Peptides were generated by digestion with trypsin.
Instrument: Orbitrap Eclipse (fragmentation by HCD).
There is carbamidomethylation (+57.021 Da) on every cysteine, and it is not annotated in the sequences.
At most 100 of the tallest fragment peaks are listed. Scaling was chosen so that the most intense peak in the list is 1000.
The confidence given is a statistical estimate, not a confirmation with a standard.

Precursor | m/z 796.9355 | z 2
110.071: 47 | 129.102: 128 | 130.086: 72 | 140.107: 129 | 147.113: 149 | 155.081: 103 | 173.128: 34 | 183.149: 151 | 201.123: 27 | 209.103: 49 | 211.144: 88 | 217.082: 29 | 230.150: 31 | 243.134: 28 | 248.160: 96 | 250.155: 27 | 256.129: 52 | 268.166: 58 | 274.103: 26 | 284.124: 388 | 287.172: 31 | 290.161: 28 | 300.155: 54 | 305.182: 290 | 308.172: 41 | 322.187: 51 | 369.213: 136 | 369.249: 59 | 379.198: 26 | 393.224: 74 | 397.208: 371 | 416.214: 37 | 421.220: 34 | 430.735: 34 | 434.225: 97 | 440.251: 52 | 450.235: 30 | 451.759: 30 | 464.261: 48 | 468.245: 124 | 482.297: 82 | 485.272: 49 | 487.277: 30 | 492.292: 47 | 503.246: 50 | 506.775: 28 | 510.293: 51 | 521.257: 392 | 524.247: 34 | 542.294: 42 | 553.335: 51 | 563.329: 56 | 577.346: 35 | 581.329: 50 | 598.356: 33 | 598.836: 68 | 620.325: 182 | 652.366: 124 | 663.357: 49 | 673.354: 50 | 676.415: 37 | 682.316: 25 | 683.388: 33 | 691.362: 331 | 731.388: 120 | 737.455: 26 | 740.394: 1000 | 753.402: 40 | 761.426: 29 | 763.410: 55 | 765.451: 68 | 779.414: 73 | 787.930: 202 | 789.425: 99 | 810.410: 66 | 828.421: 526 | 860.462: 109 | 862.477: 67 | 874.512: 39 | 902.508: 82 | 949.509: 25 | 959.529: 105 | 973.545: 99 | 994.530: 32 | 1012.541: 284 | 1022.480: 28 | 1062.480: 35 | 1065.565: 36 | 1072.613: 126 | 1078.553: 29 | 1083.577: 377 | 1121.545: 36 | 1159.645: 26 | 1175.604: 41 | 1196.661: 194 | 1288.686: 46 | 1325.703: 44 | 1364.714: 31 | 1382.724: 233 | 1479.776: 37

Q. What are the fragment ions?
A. 110.071 imm(H) | 129.102 y1-18 | 130.086 y1-17 | 147.113 y1 | 155.081 int. PG | 183.149 a2 | 209.103 int. HA | 211.144 b2 | 217.082 int. SE | 230.150 y2-18 | 243.134 int. EL | 248.160 y2 | 250.155 b3-18 | 268.166 b3 | 274.103 int. SEG | 284.124 int. PGE | 287.172 y3-18 | 300.155 int. GEL | 305.182 y3 | 308.172 int. HAV | 322.187 int. K[Propionyl]H | 369.213 a4 | 369.249 int. LAK[Propionyl] | 379.198 b4-18 | 393.224 int. AK[Propionyl]H | 397.208 b4 | 416.214 y4-18 | 434.225 y4 | 451.759 b8^2+ | 464.261 int. AK[Propionyl]HA | 468.245 int. PGELA | 482.297 a5 | 487.277 b9^2+ | 492.292 int. K[Propionyl]HAV | 503.246 y5-18 | 506.775 y9^2+ | 510.293 b5 | 521.257 y5 | 542.294 y10^2+ | 553.335 a6 | 581.329 b6 | 598.836 y11^2+ | 620.325 y6 | 652.366 int. PGELAK[Propionyl] | 663.357 y12^2+ | 673.354 b13^2+ | 691.362 y7 | 731.388 y14-18^2+ | 737.455 a7 | 740.394 y14^2+ | 765.451 b7 | 787.930 parent-18^2+ | 810.410 y8-18 | 828.421 y8 | 874.512 a8 | 902.508 b8 | 973.545 b9 | 994.530 y9-18 | 1012.541 y9 | 1065.565 y10-18 | 1072.613 b10 | 1083.577 y10 | 1159.645 b11 | 1196.661 y11 | 1288.686 b12 | 1325.703 y12 | 1364.714 y13-18 | 1382.724 y13 | 1479.776 y14

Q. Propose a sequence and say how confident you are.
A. LPGELAK[Propionyl]HAVSEGTK
Estimated probability: 0.90

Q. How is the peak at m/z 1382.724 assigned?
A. The peak at m/z 1382.724 is y13: the last 13 residues (GELAKHAVSEGTK), charge 1+.

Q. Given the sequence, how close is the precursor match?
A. The expected m/z is 796.9358, making the error -0.3 ppm.

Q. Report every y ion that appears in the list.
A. y1, y2, y3, y4, y5, y6, y7, y8, y9, y10, y11, y12, y13 and y14.